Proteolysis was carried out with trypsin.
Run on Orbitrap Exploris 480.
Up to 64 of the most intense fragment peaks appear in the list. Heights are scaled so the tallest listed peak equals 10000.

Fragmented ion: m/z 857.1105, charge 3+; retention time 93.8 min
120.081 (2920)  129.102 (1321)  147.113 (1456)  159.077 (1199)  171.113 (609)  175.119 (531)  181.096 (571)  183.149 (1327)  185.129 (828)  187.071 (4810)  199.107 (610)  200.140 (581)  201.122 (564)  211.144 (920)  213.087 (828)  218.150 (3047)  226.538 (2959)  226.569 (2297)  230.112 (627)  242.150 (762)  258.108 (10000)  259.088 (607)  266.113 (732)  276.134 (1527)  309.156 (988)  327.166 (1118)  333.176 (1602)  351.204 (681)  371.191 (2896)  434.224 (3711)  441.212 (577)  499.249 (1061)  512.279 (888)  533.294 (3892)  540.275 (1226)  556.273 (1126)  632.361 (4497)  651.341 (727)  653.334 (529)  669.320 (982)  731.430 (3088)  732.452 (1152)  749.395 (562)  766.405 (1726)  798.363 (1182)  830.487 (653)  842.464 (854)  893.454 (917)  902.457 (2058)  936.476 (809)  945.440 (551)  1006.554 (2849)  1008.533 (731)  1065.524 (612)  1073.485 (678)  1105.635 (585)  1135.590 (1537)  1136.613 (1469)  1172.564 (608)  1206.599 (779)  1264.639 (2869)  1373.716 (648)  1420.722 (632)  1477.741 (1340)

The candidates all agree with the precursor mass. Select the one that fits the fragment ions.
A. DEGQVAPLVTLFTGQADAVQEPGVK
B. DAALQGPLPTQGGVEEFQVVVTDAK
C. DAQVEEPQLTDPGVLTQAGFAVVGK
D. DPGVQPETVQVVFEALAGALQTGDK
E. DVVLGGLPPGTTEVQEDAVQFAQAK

DAALQGPLPTQGGVEEFQVVVTDAK (B). Matched b and y ion counts: 1 for A, 20 for B, 2 for C, 2 for D and 3 for E.

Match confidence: very strong
Peak labels: 147.11 [y1 +K]; 218.15 [y2 +A]; 333.18 [y3 +D]; 434.22 [y4 +T]; 533.29 [y5 +V]; 632.36 [y6 +V]; 731.43 [y7 +V]; 1006.55 [y9 +FQ]; 1135.59 [y10 +E]; 1264.64 [y11 +E]; 1420.72 [y13 +GV]; 1477.74 [y14 +G]; 902.46 [y17^2+ +PTQ]; 187.07 [b2 +DA]; 258.11 [b3 +A]; 371.19 [b4 +L]; 499.25 [b5 +Q]; 556.27 [b6 +G]; 766.41 [b8 +PL]; 1206.60 [b13]; 129.10 [y1-H2O]; 200.14 [y2-H2O]; 201.12 [y2-NH3]; 842.46 [y8-NH3]; 893.45 [y17-H2O^2+]; 159.08 [a2]; 230.11 [a3]; 171.11 [internal-PT-CO]; 181.10 [internal-PT-H2O]; 183.15 [internal-PL-CO]; 185.13 [internal-AL]; 199.11 [internal-PT]; 211.14 [internal-PL]; 242.15 [internal-LQ]; 276.13 [internal-FQ]; 309.16 [internal-PTQ-H2O]; 327.17 [internal-PTQ]; 540.28 [internal-PTQGGV]; 120.08 [F immonium]